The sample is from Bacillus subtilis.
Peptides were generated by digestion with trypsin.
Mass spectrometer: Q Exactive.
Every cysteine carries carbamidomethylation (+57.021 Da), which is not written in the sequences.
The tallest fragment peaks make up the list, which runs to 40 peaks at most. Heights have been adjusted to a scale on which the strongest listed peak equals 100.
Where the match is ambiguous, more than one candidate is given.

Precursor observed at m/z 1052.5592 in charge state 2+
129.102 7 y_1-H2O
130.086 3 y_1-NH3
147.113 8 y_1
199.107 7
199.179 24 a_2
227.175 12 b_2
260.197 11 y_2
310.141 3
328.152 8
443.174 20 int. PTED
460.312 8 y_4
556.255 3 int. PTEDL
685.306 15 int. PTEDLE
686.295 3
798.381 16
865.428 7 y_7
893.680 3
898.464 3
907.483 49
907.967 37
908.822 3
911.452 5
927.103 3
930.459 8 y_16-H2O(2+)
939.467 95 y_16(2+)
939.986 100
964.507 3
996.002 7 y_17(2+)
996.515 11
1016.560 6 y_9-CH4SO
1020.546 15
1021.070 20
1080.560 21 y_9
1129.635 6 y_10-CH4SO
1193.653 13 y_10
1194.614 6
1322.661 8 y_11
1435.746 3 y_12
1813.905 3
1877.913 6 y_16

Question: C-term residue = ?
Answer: Lysine, written K.

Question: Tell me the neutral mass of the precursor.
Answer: 2103.104 Da, from (m/z − 1.00728) × 2.

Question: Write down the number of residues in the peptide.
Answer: It has 18 residues.

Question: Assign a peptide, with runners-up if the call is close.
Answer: {"ILPTEDLEISKEM[Oxidation]ESLLK": "99%"}

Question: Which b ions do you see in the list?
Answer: b2.